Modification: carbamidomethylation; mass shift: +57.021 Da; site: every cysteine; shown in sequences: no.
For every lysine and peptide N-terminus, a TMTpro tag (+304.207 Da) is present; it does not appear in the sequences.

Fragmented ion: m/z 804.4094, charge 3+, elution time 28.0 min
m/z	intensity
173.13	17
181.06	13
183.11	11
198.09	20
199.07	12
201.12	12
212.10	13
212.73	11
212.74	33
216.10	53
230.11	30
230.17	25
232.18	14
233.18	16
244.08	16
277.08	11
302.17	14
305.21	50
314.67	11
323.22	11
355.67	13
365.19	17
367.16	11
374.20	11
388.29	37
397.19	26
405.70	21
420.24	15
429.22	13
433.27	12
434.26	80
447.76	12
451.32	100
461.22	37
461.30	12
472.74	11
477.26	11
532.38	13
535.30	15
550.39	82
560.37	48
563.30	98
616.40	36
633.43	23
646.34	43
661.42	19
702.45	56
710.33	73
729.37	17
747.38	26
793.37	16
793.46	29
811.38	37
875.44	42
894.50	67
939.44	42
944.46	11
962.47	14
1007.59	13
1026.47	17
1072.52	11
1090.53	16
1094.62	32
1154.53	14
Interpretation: EEM(+15.99)TQSQVSITCM(+15.99)VK 99%
Modifications: oxidation on M3 and oxidation on M13 | Elemental formula: C87[13C]14H173N21[15N]4O35S3 | Precursor error: +1.0 ppm | Share of listed intensity explained: 55% | Bonds covered: 9 of 14 | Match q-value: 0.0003 | Order taken from the database: V8-M13
Marked peaks:
173.13	17	?
181.06	13	?
183.11	11	?
198.09	20	?
199.07	12	?
201.12	12	?
212.10	13	?
212.73	11	?
212.74	33	?
216.10	53	?
230.11	30	?
230.17	25	?
232.18	14	?
233.18	16	?
244.08	16	?
277.08	11	?
302.17	14	int SIT
305.21	50	cleaved tag
314.67	11	?
323.22	11	?
355.67	13	?
365.19	17	?
367.16	11	?
374.20	11	?
388.29	37	?
397.19	26	?
405.70	21	?
420.24	15	?
429.22	13	?
433.27	12	?
434.26	80	b1
447.76	12	?
451.32	100	y1
461.22	37	?
461.30	12	?
472.74	11	?
477.26	11	?
532.38	13	y2-H2O
535.30	15	a2
550.39	82	y2
560.37	48	?
563.30	98	b2
616.40	36	?
633.43	23	y3-CH4SO
646.34	43	b3-CH4SO
661.42	19	?
702.45	56	?
710.33	73	b3
729.37	17	?
747.38	26	b4-CH4SO
793.37	16	b4-H2O
793.46	29	y4-CH4SO
811.38	37	b4
875.44	42	b5-CH4SO
894.50	67	y5-CH4SO
939.44	42	b5
944.46	11	?
962.47	14	b6-CH4SO
1007.59	13	y6-CH4SO
1026.47	17	b6
1072.52	11	?
1090.53	16	b7-CH4SO
1094.62	32	y7-CH4SO
1154.53	14	b7

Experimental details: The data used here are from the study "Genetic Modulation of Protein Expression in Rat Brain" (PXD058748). Species of origin: Rattus norvegicus. Conditions of this sample: material: whole brain. The peptides result from digestion with trypsin. The instrument in this experiment was Orbitrap Fusion; ions were fragmented by HCD.